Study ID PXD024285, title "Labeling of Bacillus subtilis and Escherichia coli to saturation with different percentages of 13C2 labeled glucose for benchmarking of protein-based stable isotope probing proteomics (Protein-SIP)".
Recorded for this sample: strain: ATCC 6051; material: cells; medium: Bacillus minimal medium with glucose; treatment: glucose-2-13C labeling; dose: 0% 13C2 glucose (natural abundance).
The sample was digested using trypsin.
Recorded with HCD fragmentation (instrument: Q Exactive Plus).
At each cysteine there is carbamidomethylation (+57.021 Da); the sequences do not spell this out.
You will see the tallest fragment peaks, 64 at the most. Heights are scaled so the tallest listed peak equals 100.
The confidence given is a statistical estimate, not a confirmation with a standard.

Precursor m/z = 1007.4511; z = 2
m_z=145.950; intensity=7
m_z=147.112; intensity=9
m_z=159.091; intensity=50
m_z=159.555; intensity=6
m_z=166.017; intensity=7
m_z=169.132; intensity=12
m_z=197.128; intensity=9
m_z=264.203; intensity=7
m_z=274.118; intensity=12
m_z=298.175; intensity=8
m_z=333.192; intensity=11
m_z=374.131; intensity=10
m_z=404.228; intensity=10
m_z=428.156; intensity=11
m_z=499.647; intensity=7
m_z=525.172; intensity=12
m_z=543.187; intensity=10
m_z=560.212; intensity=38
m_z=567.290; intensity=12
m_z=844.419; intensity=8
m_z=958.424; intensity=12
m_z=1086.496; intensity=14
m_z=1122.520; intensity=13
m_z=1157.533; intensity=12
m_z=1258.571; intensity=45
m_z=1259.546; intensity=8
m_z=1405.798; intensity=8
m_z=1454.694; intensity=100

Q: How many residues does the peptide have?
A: 17 residues.

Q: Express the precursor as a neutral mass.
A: 2012.888 Da, calculated as (m/z − 1.00728) × 2.

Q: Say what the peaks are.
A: y1 = 147.112, y2 = 333.192, y3 = 404.228, y4 = 567.290, y7 = 958.424, y8 = 1086.496, y9 = 1157.533, y10 = 1258.571, y12 = 1454.694, b2 = 274.118, b5 = 560.212, b4-NH3 = 428.156, b5-NH3 = 543.187, int PV-CO = 169.132, int PV = 197.128, int PVT = 298.175, int SNGD = 374.131, W immonium = 159.091

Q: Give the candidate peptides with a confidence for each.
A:
1. WSNGDPVTAQDFEYAWK [0.99]

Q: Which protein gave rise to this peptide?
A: Oligopeptide-binding protein OppA (oppA, P24141, Bacillus subtilis), residues 110 to 126.